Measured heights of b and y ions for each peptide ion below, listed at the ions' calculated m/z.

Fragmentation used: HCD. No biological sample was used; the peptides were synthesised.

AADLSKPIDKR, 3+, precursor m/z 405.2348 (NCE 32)
143.0815 290 b2
175.1190 180 y1
258.1085 110 b3
303.2139 989 y2
314.6925 150 y5++
378.7400 90 y6++
418.2408 60 y3
422.2560 120 y7++
478.7980 130 y8++
531.3250 40 y4
536.3115 200 y9++
571.8300 100 y10++
628.3777 999 y5
756.4727 70 y6
843.5047 140 y7

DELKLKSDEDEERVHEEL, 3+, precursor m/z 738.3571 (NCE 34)
132.1019 270 y1
245.0768 999 b2
261.1445 40 y2
358.1609 170 b3
390.1871 30 y3
456.2327 30 y7++
465.2505 30 b8++
486.2558 60 b4
520.7540 50 y8++
527.2460 180 y4
529.7719 20 b9++
578.2675 20 y9++
587.2853 40 b10++
626.3144 40 y5
642.7888 40 y10++
727.4349 30 b6
743.8182 110 y12++
782.4155 80 y6
794.3785 150 b13++
807.8657 300 y13++
814.4669 30 b7
843.9127 120 b14++
864.4078 150 y14++
911.4581 100 y7
912.4421 260 b15++
928.4553 150 y15++
929.4938 70 b8
976.9634 80 b16++
984.9973 50 y16++
1040.5007 90 y8
1041.4847 60 b17++
1155.5277 70 y9
1173.5634 60 b10
1284.5702 40 y10
1486.6293 40 y12

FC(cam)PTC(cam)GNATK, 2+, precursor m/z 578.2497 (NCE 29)
147.1128 10 y1
248.1605 10 y2
308.1064 260 b2
424.7002 250 y8++
490.2620 30 y5
504.7155 70 y9++
650.2927 70 y6
751.3403 60 y7
848.3931 999 y8

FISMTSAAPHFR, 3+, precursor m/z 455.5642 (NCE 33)
175.1190 140 y1
230.1268 30 y3++
261.1598 170 b2
278.6532 160 y4++
314.1717 60 y5++
322.1874 110 y2
348.1918 40 b3
349.6903 50 y6++
393.2063 90 y7++
443.7301 120 y8++
459.2463 100 y3
509.2504 20 y9++
522.2526 30 b10++
552.7664 20 y10++
556.2991 999 y4
627.3362 460 y5
698.3733 410 y6
785.4053 579 y7
886.4530 609 y8
1017.4935 20 y9
1104.5255 10 y10

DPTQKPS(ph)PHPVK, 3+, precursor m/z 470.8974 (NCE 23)
147.1128 125 y1
213.0870 229 b2
289.1765 250 y5++
314.1347 83 b3
343.2340 167 y3
421.2020 208 y7++
442.1932 62 b4
485.2495 208 y8++
534.7291 104 b9++
549.2788 146 y9++
577.3456 62 y5
599.8026 999 y10++
632.7897 333 b11++
648.3290 104 y11++
841.3968 83 y7

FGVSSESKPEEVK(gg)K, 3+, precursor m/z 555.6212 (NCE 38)
147.1128 130 y1
205.0972 450 b2
304.1656 40 b3
389.2507 380 y2
391.1976 40 b4
422.2322 90 y6++
486.2797 60 y7++
488.3191 130 y3
529.7957 50 y8++
617.3617 80 y4
637.8329 60 y10++
681.3490 300 y11++
730.8832 40 y12++
746.4043 80 y5
759.3939 90 y13++
759.8754 60 b13++
843.4570 999 y6
971.5520 90 y7
1058.5841 110 y8
1187.6266 40 y9
1274.6587 40 y10
1361.6907 50 y11

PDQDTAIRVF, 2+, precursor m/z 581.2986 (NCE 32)
166.0863 180 y1
213.0870 509 b2
265.1547 30 y2
341.1456 220 b3
421.2558 240 y3
449.2249 200 b8++
456.1725 230 b4
475.2587 20 y8++
498.7591 80 b9++
534.3398 260 y4
557.2202 30 b5
605.3770 390 y5
628.2573 50 b6
706.4246 789 y6
741.3414 10 b7
821.4516 699 y7
897.4424 40 b8
949.5101 779 y8
996.5109 30 b9
1064.5371 999 y9

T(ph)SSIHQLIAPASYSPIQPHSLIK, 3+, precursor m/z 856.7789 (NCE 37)
147.1128 160 y1
260.1969 50 y2
460.3130 120 y4
468.2873 40 y8++
516.8137 180 y9++
560.3297 70 y10++
597.3719 90 y5
694.4246 999 y6
822.4832 80 y7
935.5673 130 y8
960.4550 80 b8
1031.4922 190 b9
1032.6200 689 y9
1119.6521 260 y10
1282.7155 60 y11
1369.7474 90 y12

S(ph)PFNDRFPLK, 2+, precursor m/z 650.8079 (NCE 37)
147.1128 410 y1
260.1969 80 y2
357.2496 180 y3
412.1268 30 b3
504.3181 60 y4
518.7823 50 y8++
567.3087 320 y9++
660.4191 240 y5
775.4461 130 y6
889.4890 999 y7
944.3662 20 b7
1036.5575 390 y8
1133.6102 60 y9

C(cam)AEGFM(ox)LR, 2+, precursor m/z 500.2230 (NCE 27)
175.1190 100 y1
232.0750 599 b2
288.2030 80 y2
291.6570 10 y4++
361.1176 310 b3
418.1391 30 b4
435.2384 120 y3
582.3068 120 y4
639.3283 729 y5
768.3709 999 y6
839.4080 200 y7

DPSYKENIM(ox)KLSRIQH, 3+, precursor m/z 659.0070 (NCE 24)
156.0768 999 y1
213.0870 125 b2
300.1190 125 b3
514.7871 125 y8++
640.3525 375 y5
668.3343 125 b11++
692.8719 125 y11++
753.4366 250 y6
756.9194 375 y12++
838.4510 375 y13++
881.9670 375 y14++
910.4722 624 b15++

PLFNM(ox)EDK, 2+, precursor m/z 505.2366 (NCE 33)
147.1128 230 y1
211.1441 579 b2
262.1397 190 y2
358.2125 80 b3
391.1823 80 y3
400.1682 10 y6++
456.7102 20 y7++
472.2554 60 b4
538.2177 120 y4
619.2908 30 b5
652.2607 240 y5
748.3334 30 b6
799.3291 999 y6
863.3604 40 b7
912.4131 470 y7

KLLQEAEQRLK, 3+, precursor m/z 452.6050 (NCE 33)
147.1128 999 y1
242.1863 599 b2
260.1969 67 y2
355.2704 200 b3
372.7218 67 y6++
416.2980 133 y3
501.2724 200 y8++
544.3566 732 y4
548.8091 133 b9++
557.8144 466 y9++
612.3715 133 b5
614.3564 266 y10++
673.3992 599 y5
744.4363 533 y6
873.4789 666 y7
1001.5374 266 y8

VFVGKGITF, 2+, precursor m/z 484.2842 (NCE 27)
166.0863 250 y1
247.1441 490 b2
267.1339 100 y2
346.2125 30 b3
361.2158 30 y7++
434.7500 30 y8++
565.3344 30 y5
622.3559 360 y6
701.4344 50 b7
721.4243 999 y7
802.4822 100 b8
868.4927 240 y8